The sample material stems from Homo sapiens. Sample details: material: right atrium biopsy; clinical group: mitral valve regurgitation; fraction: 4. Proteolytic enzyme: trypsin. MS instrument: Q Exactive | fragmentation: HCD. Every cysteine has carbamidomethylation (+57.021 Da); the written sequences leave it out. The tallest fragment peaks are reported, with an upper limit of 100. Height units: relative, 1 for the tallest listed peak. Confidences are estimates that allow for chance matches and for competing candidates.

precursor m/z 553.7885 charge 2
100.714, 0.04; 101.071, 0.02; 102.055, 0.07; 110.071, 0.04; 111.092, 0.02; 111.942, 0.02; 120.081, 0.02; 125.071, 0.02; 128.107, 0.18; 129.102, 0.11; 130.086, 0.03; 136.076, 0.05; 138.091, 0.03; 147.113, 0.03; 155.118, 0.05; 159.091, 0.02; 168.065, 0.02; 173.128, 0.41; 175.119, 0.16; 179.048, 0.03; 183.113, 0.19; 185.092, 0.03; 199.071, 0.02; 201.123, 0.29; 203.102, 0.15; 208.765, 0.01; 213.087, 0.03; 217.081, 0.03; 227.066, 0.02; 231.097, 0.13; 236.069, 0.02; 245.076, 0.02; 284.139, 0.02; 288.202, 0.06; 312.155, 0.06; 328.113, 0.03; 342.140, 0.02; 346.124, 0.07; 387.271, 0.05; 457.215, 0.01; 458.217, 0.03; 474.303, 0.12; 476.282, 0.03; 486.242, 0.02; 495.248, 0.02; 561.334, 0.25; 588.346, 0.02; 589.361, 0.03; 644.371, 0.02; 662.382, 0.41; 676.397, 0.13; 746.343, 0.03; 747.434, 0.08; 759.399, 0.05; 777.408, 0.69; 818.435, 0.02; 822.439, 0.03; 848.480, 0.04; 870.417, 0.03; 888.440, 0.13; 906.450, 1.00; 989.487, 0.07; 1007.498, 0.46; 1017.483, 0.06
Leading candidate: VTEDTSSVLR, 99%
Mods: none; Theoretical neutral mass: 1105.5615 Da; Precursor mass error: +0.8 ppm; Explained intensity: 78%; Taxon: Homo sapiens; Precursor neutral mass: 1105.562 Da
Identified fragments: [(102.055, "immonium E"), (173.128, "a2"), (175.119, "y1"), (183.113, "b2-H2O"), (199.071, "int DT-H2O"), (201.123, "b2"), (203.102, "int TE-CO"), (213.087, "int TE-H2O"), (217.081, "int DT"), (227.066, "int ED-H2O"), (231.097, "int TE"), (245.076, "int ED"), (288.202, "y2"), (312.155, "b3-H2O"), (328.113, "int TED-H2O"), (346.124, "int TED"), (387.271, "y3"), (474.303, "y4"), (495.248, "y9-H2O²⁺"), (561.334, "y5"), (644.371, "y6-H2O"), (662.382, "y6"), (759.399, "y7-H2O"), (777.408, "y7"), (888.440, "y8-H2O"), (906.450, "y8"), (989.487, "y9-H2O"), (1007.498, "y9")]